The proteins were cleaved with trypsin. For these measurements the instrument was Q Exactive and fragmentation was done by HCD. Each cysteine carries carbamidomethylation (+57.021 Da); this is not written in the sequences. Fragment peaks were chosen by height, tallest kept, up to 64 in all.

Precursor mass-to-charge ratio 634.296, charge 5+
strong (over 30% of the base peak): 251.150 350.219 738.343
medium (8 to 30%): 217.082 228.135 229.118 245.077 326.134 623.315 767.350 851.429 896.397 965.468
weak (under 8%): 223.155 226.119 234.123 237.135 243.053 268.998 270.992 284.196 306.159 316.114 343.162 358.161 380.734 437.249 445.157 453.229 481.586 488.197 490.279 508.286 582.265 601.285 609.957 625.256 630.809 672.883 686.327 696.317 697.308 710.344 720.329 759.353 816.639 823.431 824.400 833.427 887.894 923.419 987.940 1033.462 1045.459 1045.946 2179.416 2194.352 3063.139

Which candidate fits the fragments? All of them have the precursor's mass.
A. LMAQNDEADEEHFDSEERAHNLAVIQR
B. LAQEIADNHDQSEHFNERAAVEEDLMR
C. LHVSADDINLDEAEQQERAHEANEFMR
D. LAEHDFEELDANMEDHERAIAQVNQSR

LHVSADDINLDEAEQQERAHEANEFMR, option C. Tally of matched b and y ions: 0 for A, 2 for B, 22 for C and 1 for D.

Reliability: secure, 99%
Matched peaks:
y(2)	306.16
y(3)	453.23
y(4)	582.27
y(5)	696.32
y(6)	767.35
y(7)	896.40
y(8)	1033.46
y(10)^2+	630.81
y(12)^2+	759.35
y(14)^2+	887.89
y(15)^2+	923.42
y(16)^2+	987.94
y(17)^2+	1045.46
y(17)^3+	697.31
b(2)	251.15
b(3)	350.22
b(4)	437.25
b(5)	508.29
b(6)	623.32
b(7)	738.34
b(8)	851.43
b(9)	965.47
y(11)-H2O^2+	686.33
b(5)-H2O	490.28
b(7)-H2O	720.33
b(8)-H2O	833.43
a(2)	223.16
a(7)	710.34
a(8)	823.43
int DE-CO	217.08
int IN	228.14
int DI	229.12
int HV	237.14
int DE	245.08
int DEA	316.11
int DIN	343.16
int LDE	358.16
int DEAE	445.16